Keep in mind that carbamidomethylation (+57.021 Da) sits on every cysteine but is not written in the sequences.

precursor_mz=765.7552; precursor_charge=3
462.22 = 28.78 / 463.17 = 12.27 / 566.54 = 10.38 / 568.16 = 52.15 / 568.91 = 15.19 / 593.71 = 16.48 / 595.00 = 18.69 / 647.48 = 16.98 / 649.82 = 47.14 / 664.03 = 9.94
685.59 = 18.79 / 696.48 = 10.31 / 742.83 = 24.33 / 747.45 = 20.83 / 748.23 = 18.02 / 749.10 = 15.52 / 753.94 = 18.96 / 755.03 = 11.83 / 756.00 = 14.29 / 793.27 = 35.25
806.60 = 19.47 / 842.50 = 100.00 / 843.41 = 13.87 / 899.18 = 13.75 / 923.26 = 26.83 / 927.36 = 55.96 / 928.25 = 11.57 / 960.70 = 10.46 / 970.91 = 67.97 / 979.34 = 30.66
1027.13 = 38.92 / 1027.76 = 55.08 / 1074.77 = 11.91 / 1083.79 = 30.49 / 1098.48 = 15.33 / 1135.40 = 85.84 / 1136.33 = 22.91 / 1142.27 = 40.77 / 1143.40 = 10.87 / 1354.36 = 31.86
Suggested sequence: QILSGIAQWYPDPAYFIGKK
ID confidence: fairly high, 90%
PTMs: none
Chemical formula: C111H163N25O28
Calculated mass: 2294.2099 Da
Precursor mass error: +14.7 ppm
Explained intensity: 54%
Backbone bonds with an ion: 10 of 19
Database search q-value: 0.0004
Protein's organism: Trichococcus patagoniensis
Measured neutral mass: 2294.244 Da
Residues the ladder does not order: A7-Q8, P11-D12, P13-K20
Ion assignments:
- 842.50: y14(2+)
- 1135.40: y10
- 970.91: y17(2+)
- 927.36: y16(2+)
- 1027.76: y18(2+)
- 568.16: y10(2+)
- 649.82: y11(2+)
- 1083.79: y19(2+)
- 462.22: y8(2+)
- 742.83: y12(2+)
- 1136.33: y10 isotope
- 685.59: y18(3+)
- 899.18: y15(2+)

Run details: The material is from Trichococcus patagoniensis. The sample: strain: DSM 18806T; material: cells; treatment: growth at 0 °C; extract: French press lysate, in-gel tryptic digest; fraction: gel slice b. The digesting enzyme was trypsin. Fragmentation was carried out by CID, with LTQ Orbitrap as the instrument. Expect fragment mass errors of up to 0.5 m/z.